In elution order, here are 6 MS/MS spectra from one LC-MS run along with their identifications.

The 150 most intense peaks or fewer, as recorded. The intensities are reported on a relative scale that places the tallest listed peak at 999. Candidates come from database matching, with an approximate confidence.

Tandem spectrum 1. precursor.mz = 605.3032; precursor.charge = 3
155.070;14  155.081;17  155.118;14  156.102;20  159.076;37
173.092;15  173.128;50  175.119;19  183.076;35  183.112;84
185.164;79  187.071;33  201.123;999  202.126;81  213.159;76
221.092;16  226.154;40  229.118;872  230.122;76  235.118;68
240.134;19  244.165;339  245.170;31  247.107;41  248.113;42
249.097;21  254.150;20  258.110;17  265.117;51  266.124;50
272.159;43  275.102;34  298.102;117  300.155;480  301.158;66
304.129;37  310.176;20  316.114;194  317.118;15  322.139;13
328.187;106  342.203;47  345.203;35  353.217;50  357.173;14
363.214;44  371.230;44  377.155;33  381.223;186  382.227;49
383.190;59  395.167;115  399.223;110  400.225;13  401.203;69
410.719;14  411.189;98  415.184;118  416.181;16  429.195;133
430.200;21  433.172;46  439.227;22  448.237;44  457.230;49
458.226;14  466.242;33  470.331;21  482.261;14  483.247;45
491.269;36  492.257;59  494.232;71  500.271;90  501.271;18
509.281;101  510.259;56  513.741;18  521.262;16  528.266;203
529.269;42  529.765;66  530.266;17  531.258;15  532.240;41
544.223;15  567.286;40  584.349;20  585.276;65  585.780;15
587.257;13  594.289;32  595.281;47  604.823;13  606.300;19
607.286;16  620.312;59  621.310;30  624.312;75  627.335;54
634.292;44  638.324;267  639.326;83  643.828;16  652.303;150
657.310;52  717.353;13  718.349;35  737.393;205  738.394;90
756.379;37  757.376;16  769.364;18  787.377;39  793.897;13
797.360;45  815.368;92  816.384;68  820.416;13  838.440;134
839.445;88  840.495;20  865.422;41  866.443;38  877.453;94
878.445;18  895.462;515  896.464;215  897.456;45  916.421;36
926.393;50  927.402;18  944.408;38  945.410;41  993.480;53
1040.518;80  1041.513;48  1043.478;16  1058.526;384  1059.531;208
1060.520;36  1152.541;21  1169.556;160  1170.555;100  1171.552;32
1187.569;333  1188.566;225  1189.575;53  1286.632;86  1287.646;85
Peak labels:
ion	m/z
y(2) +PK	244.165
y(3) +H	381.223
y(4) +Q	509.281
y(5) +E	638.324
y(6) +V	737.393
y(7) +T	838.440
y(8) +G	895.462
y(8)^2	448.237
y(9) +Y	1058.526
y(9)^2	529.765
y(10) +E	1187.569
y(10)^2	594.289
y(11) +V	1286.632
y(11)^2	643.828
y(14)^3 +ADL	529.269
b(2) +VE	229.118
b(3) +A	300.155
b(4) +D	415.184
b(5) +L	528.266
b(6) +V	627.335
b(7) +E	756.379
y(2)-18	226.154
y(3)-18	363.214
y(4)-18	491.269
y(4)-17	492.257
y(5)-18	620.312
y(7)-18^2	410.719
y(8)-18	877.453
y(8)-18^2	439.227
y(9)-18	1040.518
y(10)-18	1169.556
y(10)-18^2	585.276
b(5)-18	510.259
a(2)	201.123
a(3)	272.159
a(5)	500.271
int(GT)	159.076
int(LV-28)	185.164
int(AD)	187.071
int(LV)	213.159
int(YG)	221.092
int(HP)	235.118
int(EQ)	258.110
int(QH)	266.124
int(EAD-18)	298.102
int(YGT-18)	304.129
int(EAD)	316.114
int(YGT)	322.139
int(DLV)	328.187
int(LVE)	342.203
int(EQH-18)	377.155
int(EQH)	395.167
int(ADLV)	399.223
int(EADL)	429.195
int(DLVE)	457.230
int(TVEQ)	458.226
int(VEQH)	494.232
a(2) isotope	202.126
b(2) isotope	230.122
y(2) isotope	245.170
b(3) isotope	301.158
int(EAD) isotope	317.118
y(3) isotope	382.227
int(ADLV) isotope	400.225
int(EADL) isotope	430.200
a(5) isotope	501.271
y(9)^2 isotope	530.266
y(10)-18^2 isotope	585.780
y(5)-18 isotope	621.310
y(5) isotope	639.326
y(6) isotope	738.394
b(7) isotope	757.376
y(7) isotope	839.445
y(8) isotope	896.464
y(9)-18 isotope	1041.513
y(9) isotope	1059.531
y(10)-18 isotope	1170.555
y(10)-18 2nd isotope	1171.552
y(10) isotope	1188.566
y(10) 2nd isotope	1189.575
y(11) isotope	1287.646
Sequence: VEADLVEYGTVEQHPK
ID confidence: confident, 99%
Explained intensity: 79%

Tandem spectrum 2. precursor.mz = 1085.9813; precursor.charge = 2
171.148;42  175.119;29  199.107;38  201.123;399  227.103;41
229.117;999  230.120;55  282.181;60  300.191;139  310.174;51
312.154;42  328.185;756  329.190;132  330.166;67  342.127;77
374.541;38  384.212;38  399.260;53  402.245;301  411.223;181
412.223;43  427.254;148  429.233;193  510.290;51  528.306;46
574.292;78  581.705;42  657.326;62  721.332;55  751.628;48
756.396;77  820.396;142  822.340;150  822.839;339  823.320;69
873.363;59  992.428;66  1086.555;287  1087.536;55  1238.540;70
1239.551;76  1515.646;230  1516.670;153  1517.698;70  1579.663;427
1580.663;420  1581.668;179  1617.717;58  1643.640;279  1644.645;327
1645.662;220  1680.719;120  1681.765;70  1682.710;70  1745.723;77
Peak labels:
ion	m/z
y(1) +R	175.119
y(3) +LN	402.245
y(5) +GD	574.292
y(6) +M[+15.9949]	721.332
y(7) +V	820.396
y(9) +GD	992.428
y(14)	1643.640
y(14)^2	822.340
b(2) +VE	229.117
b(3) +V	328.185
b(4) +V	427.254
b(5) +T	528.306
y(6)-64	657.326
y(7)-64	756.396
y(11)-64	1238.540
y(15)-64	1680.719
b(3)-18	310.174
b(5)-18	510.290
b(14)-18	1579.663
a(2)	201.123
a(3)	300.191
a(4)	399.260
int(TP)	199.107
int(PE)	227.103
int(PED)	342.127
int(EVVT)	429.233
b(2) isotope	230.120
b(3) isotope	329.190
y(11)-64 isotope	1239.551
b(14)-18 isotope	1580.663
b(14)-18 2nd isotope	1581.668
y(14) isotope	1644.645
y(14) 2nd isotope	1645.662
Sequence: VEVVTPEDYM[+15.9949]GDVM[+15.9949]GDLNR
ID confidence: confident, 99%
Explained intensity: 75%

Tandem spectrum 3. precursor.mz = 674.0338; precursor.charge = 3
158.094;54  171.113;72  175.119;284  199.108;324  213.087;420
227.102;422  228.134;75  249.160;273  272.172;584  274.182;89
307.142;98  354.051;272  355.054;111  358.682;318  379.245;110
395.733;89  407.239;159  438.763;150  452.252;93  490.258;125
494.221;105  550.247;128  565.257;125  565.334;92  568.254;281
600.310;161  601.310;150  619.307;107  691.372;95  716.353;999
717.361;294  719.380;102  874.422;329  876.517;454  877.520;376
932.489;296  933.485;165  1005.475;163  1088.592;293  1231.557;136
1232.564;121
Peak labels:
ion	m/z
y(4)	452.252
y(5) +L	565.334
y(8) +PTL	876.517
y(8)^2	438.763
y(10) +PD	1088.592
b(4)	407.239
b(7) +PNT	719.380
b(9) +VN	932.489
a(4)	379.245
y(8) isotope	877.520
b(9) isotope	933.485
Sequence: LVGHPNTVNPDPTLLAYAK
ID confidence: probable, 90%
Explained intensity: 25%
Probably mixed in: VATYDLQPEMSAPEVTDR [z=3] - b(2) 171.113, y(1) 175.119, y(4) 490.258, b(5) 550.247, y(5) 619.307, y(6) 716.353, y(8) 874.422, y(11) 1231.557

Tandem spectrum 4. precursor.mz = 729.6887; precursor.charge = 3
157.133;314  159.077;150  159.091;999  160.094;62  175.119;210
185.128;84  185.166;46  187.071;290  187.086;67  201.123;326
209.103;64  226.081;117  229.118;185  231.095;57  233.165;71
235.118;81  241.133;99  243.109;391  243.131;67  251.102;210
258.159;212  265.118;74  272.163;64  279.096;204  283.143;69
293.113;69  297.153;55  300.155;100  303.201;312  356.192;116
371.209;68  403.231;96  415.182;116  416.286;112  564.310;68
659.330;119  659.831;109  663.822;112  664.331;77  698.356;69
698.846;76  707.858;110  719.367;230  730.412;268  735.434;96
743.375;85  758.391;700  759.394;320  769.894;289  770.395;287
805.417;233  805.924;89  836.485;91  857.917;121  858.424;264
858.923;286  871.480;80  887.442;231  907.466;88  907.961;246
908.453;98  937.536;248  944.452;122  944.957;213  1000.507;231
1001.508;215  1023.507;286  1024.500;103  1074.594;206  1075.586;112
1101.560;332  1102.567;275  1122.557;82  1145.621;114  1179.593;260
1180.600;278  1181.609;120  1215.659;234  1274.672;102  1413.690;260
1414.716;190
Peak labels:
ion	m/z
y(3) +GVK	303.201
y(4) +I	416.286
y(7) +YGV	735.434
y(8) +T	836.485
y(9) +T	937.536
y(10) +H	1074.594
y(11) +A	1145.621
y(12) +E	1274.672
y(13)^2 +Y	719.367
y(14)^2 +T	769.894
y(15)^2 +A	805.417
y(17)^2 +DY	944.452
b(2) +AD	187.071
b(3) +I	300.155
b(4) +D	415.182
y(11)-18^2	564.310
a(2)	159.077
a(3)	272.163
y(14)^2 isotope	770.395
y(15)^2 isotope	805.924
y(17)^2 isotope	944.957
Sequence: ADIDYATYEAHTTYGVIGVK
ID confidence: confident, 99%
Explained intensity: 25%
Probably mixed in: ALWVTEAPHGVYETQVVER [z=3] - y(1) 175.119, b(2) 185.128, b(3) 371.209, y(3) 403.231, y(8) 1023.507, y(10) 1179.593

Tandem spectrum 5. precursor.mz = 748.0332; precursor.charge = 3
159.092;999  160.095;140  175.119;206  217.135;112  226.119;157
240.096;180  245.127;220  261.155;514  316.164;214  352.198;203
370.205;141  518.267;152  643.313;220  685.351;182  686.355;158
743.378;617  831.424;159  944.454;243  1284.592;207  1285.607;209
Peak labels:
ion	m/z
y(2) +NK	261.155
y(4) +AW	518.267
y(6) +PQ	743.378
y(8) +NS	944.454
y(11) +PGW	1284.592
b(3) +QQI	370.205
b(6) +PFA	685.351
b(2)-17	240.096
b(3)-18	352.198
int(PQ)	226.119
int(PF)	245.127
int(PFA)	316.164
imm. W	159.092
imm. W isotope	160.095
b(6) isotope	686.355
Sequence: QQIPFAWSPGWNSPQAWNK
ID confidence: probable, 90%
Explained intensity: 83%

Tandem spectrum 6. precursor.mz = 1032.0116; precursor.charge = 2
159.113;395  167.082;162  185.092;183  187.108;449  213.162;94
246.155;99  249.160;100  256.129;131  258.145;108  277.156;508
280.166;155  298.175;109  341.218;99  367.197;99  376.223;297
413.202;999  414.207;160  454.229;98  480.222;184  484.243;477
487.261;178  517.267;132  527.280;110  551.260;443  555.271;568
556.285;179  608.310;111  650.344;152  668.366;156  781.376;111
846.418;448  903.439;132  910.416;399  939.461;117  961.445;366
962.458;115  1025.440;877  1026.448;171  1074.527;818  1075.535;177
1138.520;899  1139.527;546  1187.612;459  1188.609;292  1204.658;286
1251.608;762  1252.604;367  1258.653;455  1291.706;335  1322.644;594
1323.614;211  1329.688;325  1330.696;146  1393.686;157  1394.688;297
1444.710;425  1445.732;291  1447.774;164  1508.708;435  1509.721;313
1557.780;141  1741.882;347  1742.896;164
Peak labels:
ion	m/z
y(2) +AR	246.155
y(4) +SM[+15.9949]	480.222
y(5) +A	551.260
y(7) +MV	781.376
y(8) +E	910.416
y(9) +D	1025.440
y(10) +L	1138.520
y(11) +L	1251.608
y(12) +A	1322.644
y(13) +A	1393.686
y(14) +D	1508.708
y(17)^2 +PSL	903.439
b(2) +SV	187.108
b(3) +A	258.145
y(5)-64	487.261
y(8)-64	846.418
y(9)-64	961.445
y(10)-64	1074.527
y(11)-64	1187.612
y(12)-64	1258.653
y(13)-64	1329.688
y(14)-64	1444.710
y(17)-64	1741.882
a(2)	159.113
int(APS)	256.129
int(PSL-18)	280.166
int(PSL)	298.175
int(PSLD)	413.202
int(PSLDA)	484.243
int(PSLD) isotope	414.207
y(9) isotope	1026.448
y(10)-64 isotope	1075.535
y(10) isotope	1139.527
y(11)-64 isotope	1188.609
y(11) isotope	1252.604
y(13)-64 isotope	1330.696
y(14) isotope	1509.721
y(17)-64 isotope	1742.896
Sequence: SVAPSLDAALLDEMVASM[+15.9949]AR
ID confidence: confident, 99%
Explained intensity: 74%
Probably mixed in: YLVLQGVSPAQLELVSYGK [z=2] - b(2) 277.156, y(3) 367.197, b(3) 376.223, y(4) 454.229, y(11) 1204.658, y(14) 1447.774

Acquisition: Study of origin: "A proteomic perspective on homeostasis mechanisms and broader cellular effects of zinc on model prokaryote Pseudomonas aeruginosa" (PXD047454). The analysed material came from Pseudomonas aeruginosa PAO1. Proteomic study of how zinc availability affects Pseudomonas aeruginosa, comparing cultures grown in M9 minimal medium with or without 14.2 µM added Zn2+. Strain MPAO1 and a cntM knockout unable to make the zinc-complexing metabolite pseudopaline were used, with biological triplicates analysed by both DDA and DIA. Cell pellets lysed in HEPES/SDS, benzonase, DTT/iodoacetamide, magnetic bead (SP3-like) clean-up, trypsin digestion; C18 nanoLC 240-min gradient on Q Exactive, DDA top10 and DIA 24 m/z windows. Sample conditions: material: cells; medium: M9 minimal medium; time: 16 h (mid-log phase). The proteins had been digested by trypsin. Run on Q Exactive.